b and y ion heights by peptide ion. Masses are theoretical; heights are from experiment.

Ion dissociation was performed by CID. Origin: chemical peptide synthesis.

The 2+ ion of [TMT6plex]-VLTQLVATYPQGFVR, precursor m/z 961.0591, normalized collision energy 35
329.239=21.0[b(1)] 421.256=1.0[y(3)] 442.323=23.0[b(2)]
478.277=9.0[y(4)] 543.370=20.0[b(3)] 569.306=4.0[y(10)++]
606.336=2.0[y(5)] 625.848=2.0[y(11)++] 671.429=54.0[b(4)]
703.389=59.0[y(6)] 740.401=4.0[y(13)++] 784.513=81.0[b(5)]
866.452=39.0[y(7)] 883.581=88.0[b(6)] 967.500=24.0[y(8)]
1038.537=100.0[y(9)] 1055.666=26.0[b(8)] 1137.605=70.0[y(10)]
1218.729=4.0[b(9)] 1250.689=38.0[y(11)] 1315.782=1.0[b(10)]
1378.748=21.0[y(12)] 1443.841=2.0[b(11)] 1479.795=37.0[y(13)]
1592.880=35.0[y(14)] 1647.931=1.0[b(13)] 1746.999=5.0[b(14)]

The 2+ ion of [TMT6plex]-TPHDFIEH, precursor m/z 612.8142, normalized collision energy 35
273.140=5.0[y(4)++] 285.119=15.0[y(2)] 330.653=1.0[y(5)++]
331.218=15.0[b(1)] 340.682=12.0[b(4)++] 398.203=11.0[y(3)]
399.182=8.0[y(6)++] 414.216=27.0[b(5)++] 428.271=11.0[b(2)]
447.709=27.0[y(7)++] 470.758=21.0[b(6)++] 535.279=100.0[b(7)++]
545.272=36.0[y(4)] 565.330=15.0[b(3)] 660.299=5.0[y(5)]
680.357=40.0[b(4)] 827.425=20.0[b(5)] 894.410=15.0[y(7)]
940.509=49.0[b(6)] 1069.552=95.0[b(7)]

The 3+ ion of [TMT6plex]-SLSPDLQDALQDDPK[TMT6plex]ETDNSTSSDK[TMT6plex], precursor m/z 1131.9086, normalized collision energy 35
376.276=6.0[y(1)] 430.286=1.0[b(2)] 517.318=4.0[b(3)]
665.367=1.0[y(4)] 729.398=9.0[b(5)] 766.414=1.0[y(5)]
842.482=2.0[b(6)] 853.446=2.0[y(6)] 883.962=100.0[y(12)++]
941.476=10.0[y(13)++] 967.489=11.0[y(7)] 970.541=2.0[b(7)]
998.989=2.0[y(14)++] 1041.560=2.0[b(15)++] 1063.018=1.0[y(15)++]
1082.516=5.0[y(8)] 1085.568=13.0[b(8)] 1106.081=3.0[b(16)++]
1155.079=13.0[y(17)++] 1156.605=4.0[b(9)] 1183.564=3.0[y(9)]
1212.593=1.0[y(18)++] 1214.118=9.0[b(18)++] 1269.689=3.0[b(10)]
1271.140=2.0[b(19)++] 1276.622=1.0[y(19)++] 1312.607=2.0[y(10)]
1333.164=6.0[y(20)++] 1397.747=2.0[b(11)] 1439.204=7.0[y(22)++]
1482.720=3.0[y(23)++] 1509.725=7.0[b(24)++] 1512.774=13.0[b(12)]
1539.262=1.0[y(24)++] 1627.801=40.0[b(13)] 1766.917=4.0[y(12)]

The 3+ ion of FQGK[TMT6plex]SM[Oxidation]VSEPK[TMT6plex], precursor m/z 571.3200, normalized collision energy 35
237.168=2.0[y(2)++] 276.134=5.0[b(2)] 345.710=3.0[b(4)++]
376.276=7.0[y(1)] 389.226=1.0[b(5)++] 462.744=8.0[b(6)++]
468.257=1.0[y(6)++] 473.328=100.0[y(2)] 512.278=16.0[b(7)++]
555.794=11.0[b(8)++] 602.371=16.0[y(3)] 620.316=34.0[b(9)++]
668.842=2.0[b(10)++] 689.403=42.0[y(4)] 690.414=20.0[b(4)]
718.913=39.0[y(9)++] 777.446=5.0[b(5)] 788.472=15.0[y(5)]
924.481=1.0[b(6)]